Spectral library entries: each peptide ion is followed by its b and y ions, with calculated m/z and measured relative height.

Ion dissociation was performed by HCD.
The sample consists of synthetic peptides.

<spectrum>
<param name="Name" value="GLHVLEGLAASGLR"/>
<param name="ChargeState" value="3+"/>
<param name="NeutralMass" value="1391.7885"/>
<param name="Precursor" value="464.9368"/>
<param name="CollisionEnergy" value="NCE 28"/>
<MZ>171.1128 175.1190 216.6319 252.1505 287.6690 288.2030 308.1717 325.1870 344.2110 345.2245 353.6978 407.2401 410.2398 432.2565 437.2431 445.7584 481.2769 503.2936 520.3242 574.3307 649.3668 687.4148 706.3882 744.4363 819.4723 890.5094 961.5466</MZ>
<I>6.0 6.2 3.0 6.3 4.0 1.9 9.0 1.5 1.0 27.6 4.8 12.6 12.8 96.8 1.5 8.4 1.1 100.0 8.5 82.7 11.7 1.2 63.8 2.6 41.1 15.6 1.5</I>
<assignment>"b2" "y1" "y4++" "y5++" "y6++" "y2" "b3" "b6++" "y7++" "y3" "b7++" "b4" "b8++" "y4" "y9++" "b9++" "b10++" "y5" "b5" "y6" "b6" "y7" "b7" "y8" "b8" "b9" "b10"</assignment>
</spectrum>

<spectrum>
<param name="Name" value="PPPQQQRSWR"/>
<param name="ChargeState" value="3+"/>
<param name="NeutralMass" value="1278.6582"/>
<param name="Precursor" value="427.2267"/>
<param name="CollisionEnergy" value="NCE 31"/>
<MZ>175.1190 195.1128 292.1656 361.1983 430.7279 448.2303 494.7572 543.2836 591.8100</MZ>
<I>10.8 2.6 0.9 0.7 3.2 2.5 7.9 100.0 80.0</I>
<assignment>"y1" "b2" "b3" "y2" "y6++" "y3" "y7++" "y8++" "y9++"</assignment>
</spectrum>

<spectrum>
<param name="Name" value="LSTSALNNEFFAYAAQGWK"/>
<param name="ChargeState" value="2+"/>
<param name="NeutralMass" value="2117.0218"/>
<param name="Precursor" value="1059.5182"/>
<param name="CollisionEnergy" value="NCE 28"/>
<MZ>147.1128 201.1234 333.1921 390.2136 460.2402 518.2722 573.3243 589.3093 660.3464 687.3672 823.4097 894.4468 908.9363 930.4527 959.4601 1041.5153 1077.5211 1188.5836 1224.5895 1295.6266 1317.6262 1431.6692 1545.7122 1658.7961 1729.8333</MZ>
<I>11.2 8.5 17.3 51.5 30.2 36.0 16.1 52.1 69.9 12.4 67.6 80.1 4.3 16.2 4.2 100.0 12.3 83.4 4.0 8.7 42.7 40.3 53.1 23.9 4.9</I>
<assignment>"y1" "b2" "y2" "y3" "b5" "y4" "b6" "y5" "y6" "b7" "y7" "y8" "y16++" "b9" "y17++" "y9" "b10" "y10" "b11" "b12" "y11" "y12" "y13" "y14" "y15"</assignment>
</spectrum>

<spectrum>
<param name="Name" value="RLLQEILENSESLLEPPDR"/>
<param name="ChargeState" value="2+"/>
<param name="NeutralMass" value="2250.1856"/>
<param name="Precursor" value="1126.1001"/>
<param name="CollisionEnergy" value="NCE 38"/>
<MZ>175.1190 383.2765 387.1987 484.2514 640.3777 926.4942 995.5884 1256.6117 1412.7380 1767.9487</MZ>
<I>54.3 2.4 11.5 100.0 9.3 4.0 6.8 3.5 2.5 9.4</I>
<assignment>"y1" "b3" "y3" "y4" "b5" "y8" "b8" "y11" "b12" "b15"</assignment>
</spectrum>

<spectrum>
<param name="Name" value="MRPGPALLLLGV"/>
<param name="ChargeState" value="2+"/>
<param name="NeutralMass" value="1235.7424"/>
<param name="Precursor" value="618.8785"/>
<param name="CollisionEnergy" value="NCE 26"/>
<MZ>118.0863 175.1077 288.1489 288.1918 362.2021 401.2758 418.7442 475.2862 514.3599 531.8282 560.3390 610.3130 723.3970 836.4811 949.5652 1062.6493 1119.6707</MZ>
<I>3.6 16.8 8.9 22.0 5.7 4.5 45.8 76.7 1.9 36.9 17.4 2.1 16.7 55.6 100.0 27.2 8.9</I>
<assignment>"y1" "y2" "b2" "y3" "b7++" "y4" "b8++" "b9++" "y5" "b10++" "b11++" "b6" "b7" "b8" "b9" "b10" "b11"</assignment>
</spectrum>

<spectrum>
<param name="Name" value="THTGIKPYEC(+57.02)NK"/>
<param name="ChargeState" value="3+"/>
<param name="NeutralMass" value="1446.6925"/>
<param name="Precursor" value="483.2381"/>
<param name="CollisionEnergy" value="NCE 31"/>
<MZ>131.0815 147.1128 239.1139 261.1557 340.1616 368.2110 405.6762 421.1864 449.7427 469.7237 510.2671 514.2640 526.2657 550.2290 554.7764 605.3002 638.3621 713.2923 810.3451 938.4400</MZ>
<I>1.3 40.7 100.0 6.7 13.1 4.2 59.5 13.8 1.9 12.6 18.9 12.0 2.7 18.2 12.3 64.3 5.3 22.9 70.2 5.3</I>
<assignment>"y2++" "y1" "b2" "y2" "b3" "b7++" "y6++" "y3" "b8++" "y7++" "b5" "b9++" "y8++" "y4" "y9++" "y10++" "b6" "y5" "y6" "y7"</assignment>
</spectrum>

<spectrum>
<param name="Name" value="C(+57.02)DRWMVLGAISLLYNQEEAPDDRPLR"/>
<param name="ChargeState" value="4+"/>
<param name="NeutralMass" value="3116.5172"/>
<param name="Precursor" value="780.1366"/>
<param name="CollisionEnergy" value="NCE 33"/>
<MZ>175.1190 271.1821 328.6956 385.2558 424.6807 434.7354 470.2540 481.2228 509.7335 534.7753 541.3569 545.2521 599.2966 601.7941 645.3101 656.3839 663.3259 720.3473 749.2858 801.8790 848.3542 858.4210 868.4636 896.1268 914.9630 939.5007 958.4791 1015.0211 1018.4597 1050.5397 1068.5432 1079.0504 1089.4968 1135.5924 1202.5809 1289.6129</MZ>
<I>12.8 1.8 5.3 12.8 5.8 3.9 7.5 5.1 19.0 7.4 24.5 21.6 8.5 4.6 7.0 23.4 7.0 36.3 16.3 100.0 30.8 70.6 5.4 2.9 37.2 6.1 84.0 18.7 12.6 7.6 3.2 19.7 41.7 3.6 4.9 3.3</I>
<assignment>"y1" "y4++" "y5++" "y3" "b6++" "y7++" "y8++" "b7++" "b8++" "y9++" "y4" "b9++" "y10++" "b10++" "b11++" "y5" "y11++" "y12++" "b5" "y13++" "b6" "y14++" "y7" "y23+++" "y15++" "y8" "y16++" "y17++" "b8" "y18++" "y9" "y19++" "b9" "y20++" "b10" "b11"</assignment>
</spectrum>

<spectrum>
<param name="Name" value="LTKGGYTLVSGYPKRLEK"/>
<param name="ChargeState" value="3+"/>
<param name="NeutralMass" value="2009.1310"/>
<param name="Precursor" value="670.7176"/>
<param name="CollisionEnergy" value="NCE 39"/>
<MZ>147.1128 215.1390 361.1976 385.7478 389.2395 400.2554 457.2769 467.2738 467.2794 495.7902 539.3006 539.3062 545.3406 588.8404 620.3402 645.3824 673.4355 695.9062 721.3879 770.4883 834.4594 834.4720 898.5069 933.5404 933.5516 990.5731 1077.5939 1077.6051 1176.6736 1289.7576 1390.8053 1667.9115</MZ>
<I>15.9 20.9 3.5 23.0 3.5 2.1 1.8 4.6 4.6 2.5 11.0 11.0 13.5 5.3 24.2 5.1 11.4 4.7 12.3 90.4 23.5 23.5 6.0 12.9 12.9 38.0 100.0 100.0 40.6 12.3 6.1 3.2</I>
<assignment>"y1" "b2" "b7++" "y6++" "y3" "b4" "b5" "b9++" "y7++" "y8++" "b11++" "y9++" "y4" "y10++" "b6" "y11++" "y5" "y12++" "b7" "y6" "y15++" "b8" "y16++" "b9" "y7" "y8" "b11" "y9" "y10" "y11" "y12" "y15"</assignment>
</spectrum>